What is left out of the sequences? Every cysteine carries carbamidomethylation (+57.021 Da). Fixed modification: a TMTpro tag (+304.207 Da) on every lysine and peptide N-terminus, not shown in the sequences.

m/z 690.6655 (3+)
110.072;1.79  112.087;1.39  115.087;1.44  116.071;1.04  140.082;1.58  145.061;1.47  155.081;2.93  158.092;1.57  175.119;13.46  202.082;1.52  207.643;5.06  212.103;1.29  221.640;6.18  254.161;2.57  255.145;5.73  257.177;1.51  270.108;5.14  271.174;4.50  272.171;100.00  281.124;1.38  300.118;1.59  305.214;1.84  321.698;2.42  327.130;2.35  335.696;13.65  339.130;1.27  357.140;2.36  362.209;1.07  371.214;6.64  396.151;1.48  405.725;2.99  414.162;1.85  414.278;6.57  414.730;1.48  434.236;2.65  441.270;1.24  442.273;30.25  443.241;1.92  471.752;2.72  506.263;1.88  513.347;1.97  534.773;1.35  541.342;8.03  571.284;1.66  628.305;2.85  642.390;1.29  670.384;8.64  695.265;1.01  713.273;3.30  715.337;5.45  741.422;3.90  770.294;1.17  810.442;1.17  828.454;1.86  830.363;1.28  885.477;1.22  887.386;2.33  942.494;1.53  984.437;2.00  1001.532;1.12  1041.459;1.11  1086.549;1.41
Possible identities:
#1 HVEASGGSGPGDSGPSDPR 99%
Modified residues: only the fixed ones
Calculated mass: 2068.9735 Da
Bond coverage: 16 of 18
Species: Homo sapiens
Observed mass: 2068.975 Da
Order taken from the database: P15-D17
Fragment assignments:
110.072;1.79 [H immonium]  112.087;1.39 [R-NH3 immonium]  115.087;1.44 [unassigned]  116.071;1.04 [unassigned]  140.082;1.58 [unassigned]  145.061;1.47 [internal-SG]  155.081;2.93 [internal-GP]  158.092;1.57 [y1-NH3]  175.119;13.46 [y1]  202.082;1.52 [internal-SGG]  207.643;5.06 [unassigned]  212.103;1.29 [internal-GPG]  221.640;6.18 [b1++]  254.161;2.57 [y2-H2O]  255.145;5.73 [y2-NH3]  257.177;1.51 [unassigned]  270.108;5.14 [internal-PGD]  271.174;4.50 [b2++]  272.171;100.00 [y2]  281.124;1.38 [unassigned]  300.118;1.59 [internal-PSD]  305.214;1.84 [tag ion]  321.698;2.42 [unassigned]  327.130;2.35 [internal-GPGD]  335.696;13.65 [b3++]  339.130;1.27 [unassigned]  357.140;2.36 [internal-PGDS]  362.209;1.07 [b4-H2O++]  371.214;6.64 [b4++]  396.151;1.48 [unassigned]  405.725;2.99 [b5-H2O++]  414.162;1.85 [internal-PGDSG]  414.278;6.57 [a1]  414.730;1.48 [b5++]  434.236;2.65 [b6-H2O++]  441.270;1.24 [unassigned]  442.273;30.25 [b1]  443.241;1.92 [b6++]  471.752;2.72 [b7++]  506.263;1.88 [b8-H2O++]  513.347;1.97 [a2]  534.773;1.35 [b9-H2O++]  541.342;8.03 [b2]  571.284;1.66 [y5]  628.305;2.85 [y6]  642.390;1.29 [a3]  670.384;8.64 [b3]  695.265;1.01 [unassigned]  713.273;3.30 [unassigned]  715.337;5.45 [y7]  741.422;3.90 [b4]  770.294;1.17 [unassigned]  810.442;1.17 [b5-H2O]  828.454;1.86 [b5]  830.363;1.28 [y8]  885.477;1.22 [b6]  887.386;2.33 [y9]  942.494;1.53 [b7]  984.437;2.00 [y10]  1001.532;1.12 [unassigned]  1041.459;1.11 [y11]  1086.549;1.41 [b9]

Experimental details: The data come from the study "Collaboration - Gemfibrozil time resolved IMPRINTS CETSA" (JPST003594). Derived from Homo sapiens. Conditions of this sample: strain: PC3; fraction: 18. Digestion enzyme: trypsin. The mass spectrometer used was Q Exactive, with HCD as the fragmentation method.